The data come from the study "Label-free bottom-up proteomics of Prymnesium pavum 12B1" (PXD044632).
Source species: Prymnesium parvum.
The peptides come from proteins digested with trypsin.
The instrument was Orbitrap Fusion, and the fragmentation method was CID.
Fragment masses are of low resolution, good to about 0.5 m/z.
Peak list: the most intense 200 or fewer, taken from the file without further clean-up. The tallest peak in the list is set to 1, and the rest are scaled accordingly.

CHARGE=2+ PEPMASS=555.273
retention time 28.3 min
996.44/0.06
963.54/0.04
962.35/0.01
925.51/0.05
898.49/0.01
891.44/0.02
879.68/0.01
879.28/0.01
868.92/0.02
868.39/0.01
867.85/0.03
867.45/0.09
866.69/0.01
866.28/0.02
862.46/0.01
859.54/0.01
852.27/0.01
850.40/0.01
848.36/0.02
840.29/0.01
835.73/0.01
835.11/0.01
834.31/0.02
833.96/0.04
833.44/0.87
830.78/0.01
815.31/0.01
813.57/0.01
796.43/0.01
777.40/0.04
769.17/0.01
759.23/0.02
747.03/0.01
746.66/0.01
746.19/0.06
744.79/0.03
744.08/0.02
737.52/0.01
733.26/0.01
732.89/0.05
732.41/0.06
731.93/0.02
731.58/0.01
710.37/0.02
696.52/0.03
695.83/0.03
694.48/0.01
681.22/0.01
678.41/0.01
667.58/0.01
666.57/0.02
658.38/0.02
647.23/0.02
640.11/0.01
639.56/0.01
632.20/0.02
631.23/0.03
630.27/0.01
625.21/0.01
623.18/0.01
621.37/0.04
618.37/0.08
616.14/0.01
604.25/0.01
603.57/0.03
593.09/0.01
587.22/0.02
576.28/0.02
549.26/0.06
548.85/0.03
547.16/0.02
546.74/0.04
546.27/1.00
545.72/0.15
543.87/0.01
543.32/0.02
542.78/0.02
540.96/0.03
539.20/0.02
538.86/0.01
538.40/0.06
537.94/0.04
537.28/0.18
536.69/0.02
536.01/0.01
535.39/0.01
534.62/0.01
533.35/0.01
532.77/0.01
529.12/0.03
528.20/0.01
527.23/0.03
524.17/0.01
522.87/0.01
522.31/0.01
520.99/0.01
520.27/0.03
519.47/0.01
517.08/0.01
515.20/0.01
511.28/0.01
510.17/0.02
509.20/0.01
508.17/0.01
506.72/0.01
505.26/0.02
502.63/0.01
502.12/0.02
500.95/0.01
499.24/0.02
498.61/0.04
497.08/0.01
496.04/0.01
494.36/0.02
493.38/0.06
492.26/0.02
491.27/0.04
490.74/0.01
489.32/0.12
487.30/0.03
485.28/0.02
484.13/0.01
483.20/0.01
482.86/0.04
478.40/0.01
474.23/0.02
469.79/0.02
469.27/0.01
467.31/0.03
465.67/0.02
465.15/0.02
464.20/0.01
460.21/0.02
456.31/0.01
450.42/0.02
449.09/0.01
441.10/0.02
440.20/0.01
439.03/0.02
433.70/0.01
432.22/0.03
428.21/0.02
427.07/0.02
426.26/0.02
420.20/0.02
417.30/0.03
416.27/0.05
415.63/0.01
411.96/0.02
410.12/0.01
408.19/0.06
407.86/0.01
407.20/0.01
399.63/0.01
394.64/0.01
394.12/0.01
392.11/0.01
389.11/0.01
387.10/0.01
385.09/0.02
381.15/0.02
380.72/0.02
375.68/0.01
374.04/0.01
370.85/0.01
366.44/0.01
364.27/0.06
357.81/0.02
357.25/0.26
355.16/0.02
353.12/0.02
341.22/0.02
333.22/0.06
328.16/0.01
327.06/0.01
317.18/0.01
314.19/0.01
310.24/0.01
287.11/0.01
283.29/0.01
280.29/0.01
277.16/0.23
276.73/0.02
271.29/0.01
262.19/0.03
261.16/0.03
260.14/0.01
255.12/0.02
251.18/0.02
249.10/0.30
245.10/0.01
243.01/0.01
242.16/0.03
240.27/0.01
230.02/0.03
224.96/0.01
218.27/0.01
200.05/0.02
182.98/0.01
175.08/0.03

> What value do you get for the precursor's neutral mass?
Neutral mass: 1108.531 Da; formula: (m/z − 1.00728) × 2.

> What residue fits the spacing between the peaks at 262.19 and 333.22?
The observed gap, 71.03, agrees with the residue mass of alanine (A), 71.04.

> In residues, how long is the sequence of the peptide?
It contains 10 residues.

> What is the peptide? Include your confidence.
LYSQEGVADK
Probability: 99%

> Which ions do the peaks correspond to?
m/z 249.10: a2
m/z 262.19: y2
m/z 277.16: b2
m/z 333.22: y3
m/z 364.27: b3
m/z 432.22: y4
m/z 474.23: b4-H2O
m/z 489.32: y5
m/z 546.27: p-H2O(2+)
m/z 618.37: y6
m/z 621.37: b5
m/z 777.40: b7
m/z 833.44: y8
m/z 848.36: b8
m/z 963.54: b9
m/z 996.44: y9